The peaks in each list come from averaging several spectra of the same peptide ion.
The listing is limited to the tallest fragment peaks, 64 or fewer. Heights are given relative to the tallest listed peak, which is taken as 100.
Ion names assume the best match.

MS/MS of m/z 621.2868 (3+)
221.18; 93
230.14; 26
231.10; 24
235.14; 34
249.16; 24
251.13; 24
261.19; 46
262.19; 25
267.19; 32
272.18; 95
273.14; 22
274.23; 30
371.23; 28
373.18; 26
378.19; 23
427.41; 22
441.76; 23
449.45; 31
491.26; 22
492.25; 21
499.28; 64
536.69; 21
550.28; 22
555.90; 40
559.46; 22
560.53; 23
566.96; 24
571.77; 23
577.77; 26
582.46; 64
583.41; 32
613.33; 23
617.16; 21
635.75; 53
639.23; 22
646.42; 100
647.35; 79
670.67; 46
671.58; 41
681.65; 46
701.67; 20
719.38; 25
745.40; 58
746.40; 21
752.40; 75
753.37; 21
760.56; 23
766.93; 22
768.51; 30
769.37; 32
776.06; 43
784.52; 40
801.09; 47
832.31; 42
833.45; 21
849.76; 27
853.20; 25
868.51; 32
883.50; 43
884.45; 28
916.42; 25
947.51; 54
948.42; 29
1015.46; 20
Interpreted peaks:
261.19	b2
272.18	y2
371.23	y3
373.18	y6²⁺
449.45	b7-H2O²⁺
491.26	b4
499.28	y4
550.28	b9-H2O²⁺
555.90	y9²⁺
559.46	b9²⁺
646.42	y5
745.40	y6
752.40	b6
753.37	b6 iso1
947.51	y8
948.42	y8 iso1
Best candidate: LM[Oxidation]TEFNYN[Deamidated]SVM[Oxidation]QVPR (prob. 0.90); alternatively LM[Oxidation]TEFN[Deamidated]YNSVM[Oxidation]QVPR (prob. 0.10)
Positional isomers that this scan does not fully resolve.
Mods: oxidation on M2, deamidation on N8 and oxidation on M11
Formula: C80H124N20O27S2
Monoisotopic mass: 1860.8386 Da
Share of listed intensity explained: 32%
Organism: Escherichia coli
Residues the ladder does not order: L1-M2, T3-E4, F5-N6, N8-S9, P14-R15

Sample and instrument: Sample from Escherichia coli. Note that fragmentation was by HCD. Fragment tolerance: 0.5 m/z.